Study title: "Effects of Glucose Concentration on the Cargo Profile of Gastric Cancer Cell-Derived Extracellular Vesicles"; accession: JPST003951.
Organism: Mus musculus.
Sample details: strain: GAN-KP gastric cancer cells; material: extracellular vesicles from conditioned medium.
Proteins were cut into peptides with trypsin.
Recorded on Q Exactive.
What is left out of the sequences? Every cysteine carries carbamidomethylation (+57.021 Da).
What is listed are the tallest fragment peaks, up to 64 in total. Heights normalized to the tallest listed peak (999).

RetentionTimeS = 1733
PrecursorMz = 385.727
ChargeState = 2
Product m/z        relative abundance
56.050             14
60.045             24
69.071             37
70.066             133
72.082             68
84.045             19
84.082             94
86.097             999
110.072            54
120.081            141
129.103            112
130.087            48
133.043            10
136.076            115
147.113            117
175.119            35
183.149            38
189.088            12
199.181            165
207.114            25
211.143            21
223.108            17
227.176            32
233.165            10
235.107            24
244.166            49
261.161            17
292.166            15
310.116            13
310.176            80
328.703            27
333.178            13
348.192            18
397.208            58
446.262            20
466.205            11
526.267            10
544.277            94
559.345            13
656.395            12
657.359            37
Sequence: ILPNGEK, possible; alternatively LLQPGDK, unlikely
Fragment matches, taking the likeliest candidate:
86.097	imm(L/I)
199.181	a2
70.066	imm(P)
147.113	y1
129.103	y1-H2O
544.277	y5
84.082	imm(K-NH3)
130.087	y1-NH3
183.149	internal LP-CO
657.359	y6
227.176	b2
211.143	internal LP
84.045	imm(E-H2O)
333.178	y3
526.267	y5-H2O